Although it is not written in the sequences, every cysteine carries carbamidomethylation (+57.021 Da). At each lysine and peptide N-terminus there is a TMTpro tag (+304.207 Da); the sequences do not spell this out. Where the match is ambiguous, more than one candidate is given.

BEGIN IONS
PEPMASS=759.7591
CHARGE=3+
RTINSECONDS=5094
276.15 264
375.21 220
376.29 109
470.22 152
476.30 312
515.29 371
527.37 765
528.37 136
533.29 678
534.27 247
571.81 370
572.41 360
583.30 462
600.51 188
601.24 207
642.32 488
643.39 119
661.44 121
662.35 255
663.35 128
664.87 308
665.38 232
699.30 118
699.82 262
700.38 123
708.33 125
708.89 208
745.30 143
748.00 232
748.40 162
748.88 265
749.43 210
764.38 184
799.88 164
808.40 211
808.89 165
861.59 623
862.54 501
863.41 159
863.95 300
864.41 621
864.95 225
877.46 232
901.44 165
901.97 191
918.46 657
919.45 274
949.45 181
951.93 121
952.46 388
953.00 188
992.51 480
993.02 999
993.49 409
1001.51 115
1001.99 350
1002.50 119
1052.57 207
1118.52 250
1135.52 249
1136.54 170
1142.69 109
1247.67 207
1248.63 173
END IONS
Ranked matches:
* AVSVSLPALGESVTEGTVTR - confident
Elemental formula: C92[13C]7H170N24[15N]2O34; Calculated mass: 2276.2548 Da; Precursor mass error: +0.3 ppm; Bonds covered: 13 of 19; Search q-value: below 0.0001; Source protein: Dihydrolipoamide acetyltransferase component of pyruvate dehydrogenase complex (KY5_2166, A0A291Q6W9); Protein's organism: Streptomyces formicae; Measured neutral mass: 2276.255 Da
Peak annotations: y2 = 276.15 | y3 = 375.21 | y4 = 476.30 | y5 = 533.29 | y6 = 662.35 | y9 = 949.45 | y11 = 1135.52 | b4 = 661.44 | b5 = 748.40 | b6 = 861.59 | b9 = 1142.69 | b10^2+ = 600.51 | b11^2+ = 664.87 | b12^2+ = 708.33 | b14^2+ = 808.40 | b16^2+ = 901.44 | b17^2+ = 952.46 | b18^2+ = 1001.99 | b19^2+ = 1052.57 | y11-NH3 = 1118.52 | b15-H2O^2+ = 863.95 | b18-H2O^2+ = 992.51 | y5-H2O or b8^2+ = 515.29 | y5 isotope = 534.27 | y6 isotope = 663.35 | y11 isotope = 1136.54

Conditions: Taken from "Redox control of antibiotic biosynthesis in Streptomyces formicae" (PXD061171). Species sampled: Streptomyces formicae. Sample details: material: whole-cell biomass; medium: SFM agar; time: 5 days growth. Enzyme: trypsin. For these measurements the instrument was Orbitrap Eclipse and fragmentation was done by CID. Fragment tolerance: 0.5 m/z.